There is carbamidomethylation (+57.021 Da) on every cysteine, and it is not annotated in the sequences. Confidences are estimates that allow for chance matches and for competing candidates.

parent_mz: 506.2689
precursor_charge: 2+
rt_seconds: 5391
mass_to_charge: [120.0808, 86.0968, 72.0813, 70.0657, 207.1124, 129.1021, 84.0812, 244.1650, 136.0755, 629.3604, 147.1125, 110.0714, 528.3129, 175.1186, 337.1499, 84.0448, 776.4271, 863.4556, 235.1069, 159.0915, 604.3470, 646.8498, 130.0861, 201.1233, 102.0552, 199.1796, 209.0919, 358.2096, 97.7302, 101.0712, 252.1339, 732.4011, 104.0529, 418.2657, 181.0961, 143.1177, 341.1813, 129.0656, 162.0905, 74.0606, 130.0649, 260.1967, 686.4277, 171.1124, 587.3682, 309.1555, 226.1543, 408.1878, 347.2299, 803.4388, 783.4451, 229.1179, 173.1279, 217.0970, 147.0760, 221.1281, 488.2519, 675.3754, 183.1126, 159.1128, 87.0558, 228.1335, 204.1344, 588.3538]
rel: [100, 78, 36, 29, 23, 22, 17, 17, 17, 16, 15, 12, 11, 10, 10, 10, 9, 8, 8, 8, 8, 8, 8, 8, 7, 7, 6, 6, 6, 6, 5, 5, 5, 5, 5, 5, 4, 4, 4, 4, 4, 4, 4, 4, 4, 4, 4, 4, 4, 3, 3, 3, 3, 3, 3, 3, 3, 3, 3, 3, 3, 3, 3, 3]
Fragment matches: 147.1125 -> y1; 260.1967 -> y2; 347.2299 -> y3; 418.2657 -> y4; 604.3470 -> y5; 675.3754 -> y6; 732.4011 -> y7; 803.4388 -> y8; 209.0919 -> b2; 337.1499 -> b4; 408.1878 -> b5; 129.1021 -> y1-H2O; 130.0861 -> y1-NH3; 84.0448 -> a1; 181.0961 -> a2; 252.1339 -> a3; 309.1555 -> a4; 70.0657 -> immonium P; 84.0812 -> immonium K-NH3; 86.0968 -> immonium L/I; 101.0712 -> immonium Q; 159.0915 -> immonium W
Possible sequences: {"(pyro)-QPAGAWASIK": "99%"}
Monoisotopic mass: 1010.5185 Da | Precursor mass error: +4.7 ppm | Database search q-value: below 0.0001 | From protein: A-kinase anchor protein 5 (Akap5, D3YVF0) | Protein positions: 72-81 | Protein's organism: Mus musculus | Neutral mass: 1010.523 Da

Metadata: The sample was prepared from Mus musculus. The sample: material: whole brain; genotype: wild type (Grb2 fl/fl control). The peptides come from proteins digested with trypsin. The spectra come from Q Exactive Plus, and fragmentation was by HCD.